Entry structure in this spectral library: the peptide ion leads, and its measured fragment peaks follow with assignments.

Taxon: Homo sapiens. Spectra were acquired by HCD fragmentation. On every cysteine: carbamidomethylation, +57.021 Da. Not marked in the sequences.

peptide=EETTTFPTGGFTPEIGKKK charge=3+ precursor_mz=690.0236
[680.385, 100] [y13²⁺] [799.500, 65] [y7] [120.081, 47] [imm F] [508.205, 39] [231.097, 39] [a2]
[185.092, 31] [129.103, 26] [y1-H2O] [241.081, 24] [b2-H2O] [1161.664, 24] [y11] [171.113, 24] [internal IG]
[286.138, 24] [1359.748, 23] [y13] [342.127, 23] [b3-H2O] [526.211, 22] [753.917, 22] [y14²⁺]
[425.165, 21] [275.208, 20] [y2] [213.087, 18] [199.108, 18] [internal PT] [259.092, 17] [b2]
[460.324, 17] [y4] [1262.697, 17] [y12] [400.254, 16] [y7²⁺] [1162.652, 16] [573.406, 16] [y5]
[268.130, 15] [671.383, 15] [y13-H2O²⁺] [167.082, 15] [221.128, 15] [195.076, 14]
[543.255, 14] [900.543, 13] [y8] [631.854, 12] [y12²⁺] [102.055, 12] [a1] [561.264, 12] [internal PTGGFT]
[460.218, 11] [internal PTGGF] [407.158, 11] [130.086, 8] [y1-NH3] [329.158, 7] [324.119, 7]
Assignment confidence: 99%

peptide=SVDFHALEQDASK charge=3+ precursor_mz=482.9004
[159.112, 100] [a2] [120.081, 51] [imm F] [630.795, 25] [y11²⁺] [110.071, 23] [imm H] [499.748, 19] [y9²⁺]
[185.164, 18] [861.430, 18] [y8] [129.102, 17] [y1-H2O] [574.296, 17] [400.160, 16] [internal DFH]
[147.112, 15] [y1] [187.107, 13] [b2] [790.390, 13] [y7] [136.075, 12] [287.652, 10]
[114.091, 10] [601.312, 10] [233.164, 9] [130.086, 8] [y1-NH3] [305.181, 8] [y3]
[471.195, 7] [internal DFHA] [750.427, 7] [234.144, 7] [y2] [159.093, 7] [382.149, 7]
[288.202, 7] [291.167, 7] [677.302, 6] [y6] [213.159, 6] [175.118, 6]
[235.107, 5] [749.425, 5] [527.781, 5] [130.065, 5] [209.104, 5] [internal HA]
[102.055, 5] [imm E] [235.143, 5] [285.134, 5] [internal FH] [428.260, 5] [477.246, 4]
Assignment confidence: 99%

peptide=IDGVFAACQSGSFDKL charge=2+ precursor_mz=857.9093
[1330.608, 100] [y12] [286.139, 89] [b3] [1112.504, 64] [y10] [357.212, 61] [y3-H2O] [1183.531, 58] [y11]
[129.102, 55] [339.201, 44] [1113.488, 40] [1041.458, 40] [y9] [120.081, 40] [imm F]
[229.117, 37] [b2] [272.124, 35] [internal DGV] [244.129, 34] [internal DK] [753.374, 25] [y7] [720.436, 23]
[304.165, 21] [internal GVF] [419.191, 20] [internal DGVF] [1174.569, 19] [490.228, 18] [848.436, 17]
[1251.643, 17] [666.332, 11] [226.118, 11] [260.196, 10] [y2] [522.299, 9] [y4]
[1313.583, 9] [y12-NH3] [136.075, 9] [1601.715, 9] [y15] [201.122, 9] [a2] [213.159, 8]
[227.175, 8] [881.429, 8] [y8] [185.165, 8] [1496.726, 7] [199.181, 7]
[157.133, 7] [327.129, 7] [665.806, 7] [y12²⁺] [1320.766, 7] [147.113, 7]
Assignment confidence: 99%

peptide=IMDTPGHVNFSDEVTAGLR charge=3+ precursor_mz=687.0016
[217.136, 100] [a2] [799.896, 91] [y15²⁺] [169.133, 84] [517.309, 56] [y5] [1208.586, 51] [y11]
[907.937, 36] [y17²⁺] [947.478, 34] [y9] [745.419, 31] [y7] [1307.650, 31] [y12] [899.428, 31] [y17-NH3²⁺]
[616.380, 29] [y6] [173.128, 27] [internal VT-CO] [973.456, 27] [y18²⁺] [850.420, 26] [y16²⁺] [860.443, 22] [y8]
[245.131, 22] [b2] [201.123, 21] [internal VT] [416.261, 19] [y4] [898.935, 19] [y17-H2O²⁺] [722.858, 18] [y13²⁺]
[1094.539, 17] [y10] [719.359, 16] [227.175, 15] [175.119, 15] [y1] [630.334, 15]
[540.274, 14] [147.112, 14] [217.081, 14] [internal DT] [588.282, 14] [345.220, 13] [y3]
[1175.546, 13] [607.285, 13] [292.139, 12] [internal PGH] [360.156, 12] [b3] [964.449, 12] [y18-H2O²⁺]
[854.423, 11] [199.180, 11] [617.374, 10] [679.325, 10] [879.419, 10]
Assignment confidence: 99%